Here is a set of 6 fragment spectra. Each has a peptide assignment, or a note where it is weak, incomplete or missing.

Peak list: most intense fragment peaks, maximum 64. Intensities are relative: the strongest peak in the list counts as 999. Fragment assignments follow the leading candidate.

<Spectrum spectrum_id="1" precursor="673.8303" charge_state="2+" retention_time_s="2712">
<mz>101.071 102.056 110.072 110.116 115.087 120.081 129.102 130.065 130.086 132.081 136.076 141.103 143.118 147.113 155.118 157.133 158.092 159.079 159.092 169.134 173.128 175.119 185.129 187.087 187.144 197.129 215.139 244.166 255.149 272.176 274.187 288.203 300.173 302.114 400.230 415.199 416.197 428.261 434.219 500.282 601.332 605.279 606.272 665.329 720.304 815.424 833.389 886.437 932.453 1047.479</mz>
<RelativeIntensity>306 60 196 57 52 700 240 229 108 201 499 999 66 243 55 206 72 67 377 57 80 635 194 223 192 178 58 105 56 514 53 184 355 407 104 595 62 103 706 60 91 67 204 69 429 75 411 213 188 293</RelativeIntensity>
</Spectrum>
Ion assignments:
| m/z | ion |
|---|---|
| 175.119 | y1 +R |
| 274.187 | y2 +V |
| 434.219 | y3 +C(+57.02) |
| 606.272 | y5 +GN(+0.98) |
| 720.304 | y6 +N |
| 833.389 | y7 +L |
| 932.453 | y8 +V |
| 1047.479 | y9 +D |
| 300.173 | b2 +LW |
| 415.199 | b3 +D |
| 158.092 | y1-NH3 |
| 272.176 | a2 |
| 665.329 | parent-NH3^2+ |
| 302.114 | int. WD |
| 159.092 | imm W |
Top hit: LWDVLNGN(+0.98)C(+57.02)VR
Probability: 75%
Alternative assignments: LWDVLN(+0.98)GNC(+57.02)VR (confidence 20%)
Neutral mass: 1345.646 Da

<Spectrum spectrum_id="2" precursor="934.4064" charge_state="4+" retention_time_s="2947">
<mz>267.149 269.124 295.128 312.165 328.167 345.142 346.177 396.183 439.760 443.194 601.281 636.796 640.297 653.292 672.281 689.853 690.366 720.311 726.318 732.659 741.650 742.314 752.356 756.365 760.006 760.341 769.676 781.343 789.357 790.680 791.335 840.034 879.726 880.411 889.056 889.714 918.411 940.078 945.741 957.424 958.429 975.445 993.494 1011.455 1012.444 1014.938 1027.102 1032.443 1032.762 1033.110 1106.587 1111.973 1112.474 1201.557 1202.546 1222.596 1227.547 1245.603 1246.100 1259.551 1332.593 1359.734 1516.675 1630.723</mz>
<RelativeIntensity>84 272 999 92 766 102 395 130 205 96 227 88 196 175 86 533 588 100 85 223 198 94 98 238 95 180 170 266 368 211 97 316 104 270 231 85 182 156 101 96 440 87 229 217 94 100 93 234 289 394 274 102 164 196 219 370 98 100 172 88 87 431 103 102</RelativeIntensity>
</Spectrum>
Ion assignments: no assignments
Top hit: unidentified
Neutral mass: 3733.596 Da

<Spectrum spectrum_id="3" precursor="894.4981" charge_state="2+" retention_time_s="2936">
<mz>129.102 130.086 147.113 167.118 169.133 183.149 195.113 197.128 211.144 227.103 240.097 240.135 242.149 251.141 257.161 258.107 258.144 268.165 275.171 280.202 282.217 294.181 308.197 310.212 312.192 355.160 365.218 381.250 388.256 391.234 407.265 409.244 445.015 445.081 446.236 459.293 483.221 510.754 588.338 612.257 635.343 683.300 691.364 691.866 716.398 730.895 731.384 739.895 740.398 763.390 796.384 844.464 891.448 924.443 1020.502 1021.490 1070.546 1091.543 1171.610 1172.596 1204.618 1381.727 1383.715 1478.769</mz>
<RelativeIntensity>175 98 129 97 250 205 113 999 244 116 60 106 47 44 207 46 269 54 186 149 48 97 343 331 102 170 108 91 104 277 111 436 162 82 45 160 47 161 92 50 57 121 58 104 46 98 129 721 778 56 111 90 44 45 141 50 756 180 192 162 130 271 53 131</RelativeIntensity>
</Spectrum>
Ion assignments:
| m/z | ion |
|---|---|
| 147.113 | y1 +K |
| 275.171 | y2 +Q |
| 388.256 | y3 +L |
| 459.293 | y4 +A |
| 588.338 | y5 +E |
| 716.398 | y6 +Q |
| 1070.546 | y9 +PEQ |
| 1381.727 | y12 +PLT |
| 691.364 | y12^2+ |
| 739.895 | y13^2+ +P |
| 197.128 | b2 +(+26.02)-LG |
| 310.212 | b3 +L |
| 407.265 | b4 +P |
| 129.102 | y1-H2O |
| 130.086 | y1-NH3 |
| 257.161 | y2-H2O |
| 258.144 | y2-NH3 |
| 730.895 | y13-H2O^2+ |
| 731.384 | y13-NH3^2+ |
| 1383.715 | b13-NH3 |
| 169.133 | a2 |
| 282.217 | a3 |
| 167.118 | int. PP-CO |
| 183.149 | int. LP-CO |
| 195.113 | int. PP |
| 211.144 | int. LP |
| 227.103 | int. PE |
| 240.097 | int. EQ-H2O |
| 242.149 | int. LQ |
| 258.107 | int. EQ |
| 268.165 | int. GLP |
| 294.181 | int. PLT-H2O |
| 308.197 | int. LPP |
| 312.192 | int. PLT |
| 355.160 | int. PEQ |
| 365.218 | int. GLPP |
| 409.244 | int. PPLT |
| 483.221 | int. PEQQ |
| 635.343 | int. PPLTPE |
| 683.300 | int. PEQQEA |
| 740.398 | y13^2+ isotope |
Top hit: (+26.02)-LGLPPLTPEQQEALQK
Probability: 85%
Alternative assignments: none of these (confidence 15%)
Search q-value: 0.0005
Neutral mass: 1786.982 Da
Order not shown by the fragments: L1-G2, P5-T7, P8-Q10

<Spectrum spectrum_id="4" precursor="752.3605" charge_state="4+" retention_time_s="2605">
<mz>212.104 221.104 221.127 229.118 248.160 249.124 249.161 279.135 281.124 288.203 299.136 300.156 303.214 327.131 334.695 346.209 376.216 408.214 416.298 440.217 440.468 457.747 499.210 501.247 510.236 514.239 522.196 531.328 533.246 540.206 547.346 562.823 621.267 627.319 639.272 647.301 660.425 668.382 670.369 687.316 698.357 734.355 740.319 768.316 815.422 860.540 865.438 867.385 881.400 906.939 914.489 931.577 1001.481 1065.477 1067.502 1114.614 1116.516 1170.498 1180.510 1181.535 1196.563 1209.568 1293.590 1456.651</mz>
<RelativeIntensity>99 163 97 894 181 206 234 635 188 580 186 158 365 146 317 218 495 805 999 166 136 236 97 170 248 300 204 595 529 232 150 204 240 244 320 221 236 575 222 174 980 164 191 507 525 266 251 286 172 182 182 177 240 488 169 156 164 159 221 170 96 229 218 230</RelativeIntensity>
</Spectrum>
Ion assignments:
| m/z | ion |
|---|---|
| 303.214 | y2 +RK |
| 416.298 | y3 +L |
| 531.328 | y4 +D |
| 668.382 | y5 +H |
| 334.695 | y5^2+ |
| 815.422 | y6 +M(+15.99) |
| 408.214 | y6^2+ |
| 914.489 | y7 +V |
| 457.747 | y7^2+ |
| 1065.477 | y8 +C(+47.98) |
| 533.246 | y8^2+ |
| 1180.510 | y9 +D |
| 1293.590 | y10 +L |
| 647.301 | y10^2+ |
| 1456.651 | y11 +Y |
| 229.118 | b2 +VE |
| 768.316 | b7 |
| 867.385 | b8 +V |
| 376.216 | y6-CH4SO^2+ |
| 1001.481 | y8-CH4SO |
| 501.247 | y8-CH4SO^2+ |
| 1116.516 | y9-CH4SO |
| 740.319 | a7 |
| 300.156 | int. GEL |
Top hit: VEESGEHVILGTGELYLDC(+47.98)VM(+15.99)HDLRK
Probability: 90%
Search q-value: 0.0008
Neutral mass: 3005.413 Da
Order not shown by the fragments: V1-E2, E3-H7, I9-L15, R25-K26

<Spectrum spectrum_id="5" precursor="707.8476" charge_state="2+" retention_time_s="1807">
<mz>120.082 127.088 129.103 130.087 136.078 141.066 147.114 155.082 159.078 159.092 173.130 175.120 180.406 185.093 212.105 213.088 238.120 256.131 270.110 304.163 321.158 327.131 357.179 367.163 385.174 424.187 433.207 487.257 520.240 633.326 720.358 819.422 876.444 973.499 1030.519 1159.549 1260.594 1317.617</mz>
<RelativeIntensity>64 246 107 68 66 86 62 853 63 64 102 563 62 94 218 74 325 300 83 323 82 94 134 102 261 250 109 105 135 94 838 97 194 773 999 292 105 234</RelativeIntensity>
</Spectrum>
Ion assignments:
| m/z | ion |
|---|---|
| 175.120 | y1 +R |
| 304.163 | y2 +E |
| 433.207 | y3 +E |
| 520.240 | y4 +S |
| 633.326 | y5 +I |
| 720.358 | y6 +S |
| 819.422 | y7 +V |
| 876.444 | y8 +G |
| 973.499 | y9 +P |
| 487.257 | y9^2+ |
| 1030.519 | y10 +G |
| 1159.549 | y11 +E |
| 1260.594 | y12 +T |
| 1317.617 | y13 +G |
| 155.082 | b2 +PG |
| 256.131 | b3 +T |
| 385.174 | b4 +E |
| 238.120 | b3-H2O |
| 367.163 | b4-H2O |
| 424.187 | b5-H2O |
| 127.088 | a2 |
| 357.179 | a4 |
| 141.066 | int. GT-H2O |
| 159.078 | int. GT |
| 212.105 | int. GPG |
Top hit: PGTEGPGVSISEER
Probability: 99%
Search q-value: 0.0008
Neutral mass: 1413.681 Da
Order not shown by the fragments: none

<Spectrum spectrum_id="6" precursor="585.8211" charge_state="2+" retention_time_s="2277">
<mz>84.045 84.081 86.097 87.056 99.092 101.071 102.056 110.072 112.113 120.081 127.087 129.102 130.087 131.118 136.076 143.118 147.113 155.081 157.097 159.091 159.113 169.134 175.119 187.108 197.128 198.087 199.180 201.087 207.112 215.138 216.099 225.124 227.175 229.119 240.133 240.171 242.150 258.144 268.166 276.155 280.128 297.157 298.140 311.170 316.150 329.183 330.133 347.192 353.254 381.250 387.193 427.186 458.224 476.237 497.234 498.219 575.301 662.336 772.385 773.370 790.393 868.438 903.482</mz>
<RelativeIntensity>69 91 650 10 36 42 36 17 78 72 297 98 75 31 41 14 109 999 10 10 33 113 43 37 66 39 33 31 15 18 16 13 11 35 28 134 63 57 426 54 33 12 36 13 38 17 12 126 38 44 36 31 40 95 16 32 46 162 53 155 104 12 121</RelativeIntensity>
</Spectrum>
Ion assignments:
| m/z | ion |
|---|---|
| 147.113 | y1 +K |
| 276.155 | y2 +E |
| 347.192 | y3 +A |
| 476.237 | y4 +E |
| 575.301 | y5 +V |
| 662.336 | y6 +S |
| 790.393 | y7 +Q |
| 903.482 | y8 +L |
| 155.081 | b2 +(+26.02)-AG |
| 268.166 | b3 +L |
| 381.250 | b4 +L |
| 129.102 | y1-H2O |
| 130.087 | y1-NH3 |
| 258.144 | y2-H2O |
| 329.183 | y3-H2O |
| 458.224 | y4-H2O |
| 772.385 | y7-H2O |
| 773.370 | y7-NH3 |
| 127.087 | a2 |
| 240.171 | a3 |
| 353.254 | a4 |
| 159.113 | int. SV-CO |
| 187.108 | int. SV |
| 198.087 | int. QS-H2O |
| 199.180 | int. LL-CO |
| 201.087 | int. EA |
| 216.099 | int. QS |
| 227.175 | int. LL |
| 229.119 | int. VE |
| 242.150 | int. LQ |
| 298.140 | int. SVE-H2O |
| 316.150 | int. SVE |
| 84.045 | imm E-H2O |
| 84.081 | imm K-NH3 |
| 86.097 | imm L/I |
| 101.071 | imm Q |
| 102.056 | imm E |
Top hit: (+26.02)-AGLLQSVEAEK
Probability: 90%
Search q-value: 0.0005
Neutral mass: 1169.628 Da
Order not shown by the fragments: A1-G2

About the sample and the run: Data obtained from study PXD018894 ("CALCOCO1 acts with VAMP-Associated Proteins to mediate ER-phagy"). Source organism: Homo sapiens. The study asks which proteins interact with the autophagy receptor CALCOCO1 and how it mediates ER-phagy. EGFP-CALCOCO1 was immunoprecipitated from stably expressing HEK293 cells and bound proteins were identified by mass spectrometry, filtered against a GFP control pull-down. Experimental condition: strain: Flp-In T-REx HEK293; material: cell lysate; genotype: stable expression of EGFP-CALCOCO1; treatment: bait: EGFP-CALCOCO1; extract: GFP immunoprecipitate. Proteins were digested with trypsin. Fragment spectra were generated by HCD and measured on Q Exactive.